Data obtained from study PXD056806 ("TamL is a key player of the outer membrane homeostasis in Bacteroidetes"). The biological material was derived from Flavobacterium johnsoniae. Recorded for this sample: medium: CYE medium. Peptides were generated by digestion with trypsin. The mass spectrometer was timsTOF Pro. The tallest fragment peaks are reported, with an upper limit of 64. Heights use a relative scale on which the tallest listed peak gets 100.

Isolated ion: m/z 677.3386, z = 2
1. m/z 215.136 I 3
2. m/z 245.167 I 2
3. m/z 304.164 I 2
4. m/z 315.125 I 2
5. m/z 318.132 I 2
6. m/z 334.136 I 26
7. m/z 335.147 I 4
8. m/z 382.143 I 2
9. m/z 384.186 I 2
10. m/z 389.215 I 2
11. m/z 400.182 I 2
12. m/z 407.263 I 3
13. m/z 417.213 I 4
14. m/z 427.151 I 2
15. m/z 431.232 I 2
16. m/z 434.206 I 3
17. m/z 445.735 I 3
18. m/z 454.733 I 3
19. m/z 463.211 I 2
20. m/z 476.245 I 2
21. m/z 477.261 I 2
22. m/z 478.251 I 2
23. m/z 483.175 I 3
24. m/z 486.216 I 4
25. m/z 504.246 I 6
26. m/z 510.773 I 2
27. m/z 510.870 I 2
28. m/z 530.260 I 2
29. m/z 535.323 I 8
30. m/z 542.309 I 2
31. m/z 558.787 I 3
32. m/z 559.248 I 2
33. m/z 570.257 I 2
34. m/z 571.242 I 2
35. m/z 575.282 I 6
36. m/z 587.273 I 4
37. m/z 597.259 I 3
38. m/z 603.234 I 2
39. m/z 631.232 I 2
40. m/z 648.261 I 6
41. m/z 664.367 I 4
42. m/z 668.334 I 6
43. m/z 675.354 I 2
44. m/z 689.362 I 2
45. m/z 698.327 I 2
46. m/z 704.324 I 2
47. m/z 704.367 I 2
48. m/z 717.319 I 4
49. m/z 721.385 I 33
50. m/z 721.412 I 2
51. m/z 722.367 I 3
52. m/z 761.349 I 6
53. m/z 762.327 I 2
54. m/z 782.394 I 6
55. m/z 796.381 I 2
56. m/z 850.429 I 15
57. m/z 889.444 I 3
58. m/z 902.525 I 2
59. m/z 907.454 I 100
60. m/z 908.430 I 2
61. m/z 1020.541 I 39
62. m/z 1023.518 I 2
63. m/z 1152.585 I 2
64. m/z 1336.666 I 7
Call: GFEIGEGEQFIK - 99%
Elemental formula: C62H92N14O20; Intensity explained: 68%; Protein match: Fumarate hydratase class II (fumC, A5FAJ1); Location: 119-130; Measured neutral mass: 1352.663 Da
Ion assignments:
- y3+, 407.263
- y4+, 535.323
- y5+, 664.367
- y6+, 721.385
- y7+, 850.429
- y8+, 907.454
- y9+, 1020.541
- y9++, 510.773
- y10++, 575.282
- b3+, 334.136
- b5+, 504.246
- y6-NH3+, 704.367
- y7-NH3++, 417.213
- y8-H2O+, 889.444
- prec-H2O++, 668.334
- internal QFI, 389.215